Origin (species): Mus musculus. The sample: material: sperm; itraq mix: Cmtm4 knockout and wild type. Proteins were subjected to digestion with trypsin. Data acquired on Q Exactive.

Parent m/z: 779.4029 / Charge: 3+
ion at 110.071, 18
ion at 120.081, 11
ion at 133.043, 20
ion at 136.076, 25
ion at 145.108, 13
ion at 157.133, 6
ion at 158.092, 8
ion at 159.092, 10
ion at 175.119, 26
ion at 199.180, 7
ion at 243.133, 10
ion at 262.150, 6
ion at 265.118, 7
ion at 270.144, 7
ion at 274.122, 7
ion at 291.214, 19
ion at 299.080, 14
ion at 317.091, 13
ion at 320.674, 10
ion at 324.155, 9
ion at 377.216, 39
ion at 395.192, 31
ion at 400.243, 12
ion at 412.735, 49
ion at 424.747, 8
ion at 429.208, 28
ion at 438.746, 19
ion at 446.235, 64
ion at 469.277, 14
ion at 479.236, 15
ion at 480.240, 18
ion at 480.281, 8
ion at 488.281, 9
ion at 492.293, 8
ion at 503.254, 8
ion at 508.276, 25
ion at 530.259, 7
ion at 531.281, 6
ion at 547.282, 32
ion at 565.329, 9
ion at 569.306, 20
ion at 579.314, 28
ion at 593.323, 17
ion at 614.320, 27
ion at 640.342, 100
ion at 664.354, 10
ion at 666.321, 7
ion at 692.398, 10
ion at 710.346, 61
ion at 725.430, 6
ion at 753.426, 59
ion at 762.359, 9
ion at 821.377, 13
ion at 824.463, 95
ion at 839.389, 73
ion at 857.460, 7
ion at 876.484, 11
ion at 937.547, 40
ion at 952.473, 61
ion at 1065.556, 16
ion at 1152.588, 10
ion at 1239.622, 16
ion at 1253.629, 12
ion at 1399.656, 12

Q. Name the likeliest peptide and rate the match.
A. (itraq4)-TPPEAIALC(cam)SSLLEYTPSSR (0.99)

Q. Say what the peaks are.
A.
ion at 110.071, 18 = n/a
ion at 120.081, 11 = n/a
ion at 133.043, 20 = Imm-C(cam)
ion at 136.076, 25 = Imm-Y
ion at 145.108, 13 = tag ion
ion at 157.133, 6 = n/a
ion at 158.092, 8 = y1-NH3
ion at 159.092, 10 = n/a
ion at 175.119, 26 = y1
ion at 199.180, 7 = n/a
ion at 243.133, 10 = internal-LE
ion at 262.150, 6 = y2
ion at 265.118, 7 = internal-YT
ion at 270.144, 7 = n/a
ion at 274.122, 7 = internal-LC(cam)
ion at 291.214, 19 = n/a
ion at 299.080, 14 = n/a
ion at 317.091, 13 = n/a
ion at 320.674, 10 = n/a
ion at 324.155, 9 = internal-PPE
ion at 377.216, 39 = n/a
ion at 395.192, 31 = internal-PPEA
ion at 400.243, 12 = n/a
ion at 412.735, 49 = n/a
ion at 424.747, 8 = n/a
ion at 429.208, 28 = y4-NH3
ion at 438.746, 19 = n/a
ion at 446.235, 64 = y4
ion at 469.277, 14 = n/a
ion at 479.236, 15 = n/a
ion at 480.240, 18 = n/a
ion at 480.281, 8 = n/a
ion at 488.281, 9 = n/a
ion at 492.293, 8 = n/a
ion at 503.254, 8 = n/a
ion at 508.276, 25 = internal-PPEAI
ion at 530.259, 7 = y5-NH3
ion at 531.281, 6 = n/a
ion at 547.282, 32 = y5
ion at 565.329, 9 = n/a
ion at 569.306, 20 = b4
ion at 579.314, 28 = internal-PPEAIA
ion at 593.323, 17 = n/a
ion at 614.320, 27 = n/a
ion at 640.342, 100 = b5
ion at 664.354, 10 = n/a
ion at 666.321, 7 = n/a
ion at 692.398, 10 = n/a
ion at 710.346, 61 = y6
ion at 725.430, 6 = a6
ion at 753.426, 59 = b6
ion at 762.359, 9 = n/a
ion at 821.377, 13 = y7-H2O
ion at 824.463, 95 = b7
ion at 839.389, 73 = y7
ion at 857.460, 7 = n/a
ion at 876.484, 11 = n/a
ion at 937.547, 40 = b8
ion at 952.473, 61 = y8
ion at 1065.556, 16 = y9
ion at 1152.588, 10 = y10
ion at 1239.622, 16 = y11
ion at 1253.629, 12 = b11-H2O
ion at 1399.656, 12 = y12

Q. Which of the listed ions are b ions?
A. b4, b5, b6, b7 and b8.

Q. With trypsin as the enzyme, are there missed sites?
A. No missed cleavages.